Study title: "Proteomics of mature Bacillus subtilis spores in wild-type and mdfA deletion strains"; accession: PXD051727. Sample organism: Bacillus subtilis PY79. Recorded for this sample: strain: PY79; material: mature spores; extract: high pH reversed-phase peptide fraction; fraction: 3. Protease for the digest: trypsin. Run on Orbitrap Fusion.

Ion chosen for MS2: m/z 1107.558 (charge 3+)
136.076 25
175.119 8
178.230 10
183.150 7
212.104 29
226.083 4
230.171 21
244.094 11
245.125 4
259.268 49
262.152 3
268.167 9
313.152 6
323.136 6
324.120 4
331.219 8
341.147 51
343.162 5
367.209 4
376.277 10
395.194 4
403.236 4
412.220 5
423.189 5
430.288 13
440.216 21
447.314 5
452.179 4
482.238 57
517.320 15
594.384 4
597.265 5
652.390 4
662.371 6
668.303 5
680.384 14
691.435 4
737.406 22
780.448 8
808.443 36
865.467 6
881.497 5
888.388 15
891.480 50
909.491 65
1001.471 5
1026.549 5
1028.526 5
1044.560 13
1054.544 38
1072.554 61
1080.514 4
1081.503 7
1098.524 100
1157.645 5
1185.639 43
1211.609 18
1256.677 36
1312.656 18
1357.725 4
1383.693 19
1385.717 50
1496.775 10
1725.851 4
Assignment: (tmt)-TVSYGATYIAEPNEVIATLPIGYADGYSR
Conf.: 0.90
PTMs: a TMT 6/10/11-plex tag on the N-terminus
Formula: C148[13C]4H231N34[15N]O48
Matched intensity: 87%
Cleavages seen: 24 of 28
From protein: Alanine racemase 2 (alr2, P94494)
Residues: 269-297
Organism: Bacillus subtilis
Matched peaks: y10 1098.524 | b7 909.491 | b8 1072.554 | y4 482.238 | int EPN 341.147 | b7-H2O 891.480 | b11 1385.717 | b9 1185.639 | b8-H2O 1054.544 | b6 808.443 | b10 1256.677 | int PN 212.104 | Y immonium 136.076 | b5 737.406 | int PNEV 440.216 | tag ion 230.171 | y13 1383.693 | y12 1312.656 | y11 1211.609 | y8 888.388 | b3 517.320 | b4 680.384 | a8 1044.560 | b2 430.288 | int NE 244.094 | y14 1496.775 | int PIG 268.167 | y1 175.119 | b1 331.219 | a6 780.448 | y10-NH3 1081.503 | int EPN-H2O 323.136 | b4-H2O 662.371 | a9 1157.645 | y9 1001.471 | a7 881.497 | int NEV 343.162 | y5 597.265 | y6 668.303 | y10-H2O 1080.514 | a4 652.390 | b14 1725.851 | a11 1357.725 | y2-NH3 245.125 | int NE-H2O 226.083 | y2 262.152